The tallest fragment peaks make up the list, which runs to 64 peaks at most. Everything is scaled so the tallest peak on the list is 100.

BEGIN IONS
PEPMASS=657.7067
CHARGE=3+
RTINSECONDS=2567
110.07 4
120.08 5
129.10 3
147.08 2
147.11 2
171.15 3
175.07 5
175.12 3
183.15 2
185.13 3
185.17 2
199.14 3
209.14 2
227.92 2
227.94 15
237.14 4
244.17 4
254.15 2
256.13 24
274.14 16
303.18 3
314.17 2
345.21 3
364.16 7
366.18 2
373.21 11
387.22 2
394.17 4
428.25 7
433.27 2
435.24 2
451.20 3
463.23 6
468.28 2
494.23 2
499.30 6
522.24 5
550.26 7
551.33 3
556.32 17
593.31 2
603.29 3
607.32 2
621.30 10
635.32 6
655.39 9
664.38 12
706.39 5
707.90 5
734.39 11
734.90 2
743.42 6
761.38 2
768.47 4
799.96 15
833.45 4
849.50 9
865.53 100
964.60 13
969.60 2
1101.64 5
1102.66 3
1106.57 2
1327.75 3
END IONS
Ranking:
1. SSVVLASPEHVPLVGPVAGR, near certain
Elemental formula: C88H147N25O26
Calculated mass: 1970.0949 Da
Intensity explained: 74%
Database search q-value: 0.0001
Order not fixed by the main ion series: P8-E9, P16-V17, A18-G19
Peak labels: imm H 110.07 | a2 147.08 | int(VV-CO) 171.15 | b2 175.07 | y1 175.12 | int(LA) 185.13 | int(VV) 199.14 | int(HV-CO) 209.14 | int(HV) 237.14 | int(VGP) 254.15 | b3-H2O 256.13 | b3 274.14 | y3 303.18 | a4 345.21 | int(PEH) 364.16 | int(EHV) 366.18 | b4 373.21 | y9++ 433.27 | int(SPEH) 451.20 | int(PEHV) 463.23 | b5-H2O 468.28 | y5 499.30 | y11++ 551.33 | y6 556.32 | b12-H2O++ 593.31 | y7 655.39 | y13++ 664.38 | y14++ 707.90 | y15-NH3++ 734.90 | y15++ 743.42 | y8 768.47 | y16++ 799.96 | y17++ 849.50 | y9 865.53 | y10 964.60 | y11 1101.64 | b11 1106.57 | y13 1327.75

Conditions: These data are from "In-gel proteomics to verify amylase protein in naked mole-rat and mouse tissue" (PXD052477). Species listed for the study: Mus musculus and Heterocephalus glaber. Sample conditions: extract: in-gel tryptic digest. Peptides were produced with trypsin as the protease. The instrument in this experiment was Orbitrap Exploris 480; ions were fragmented by HCD.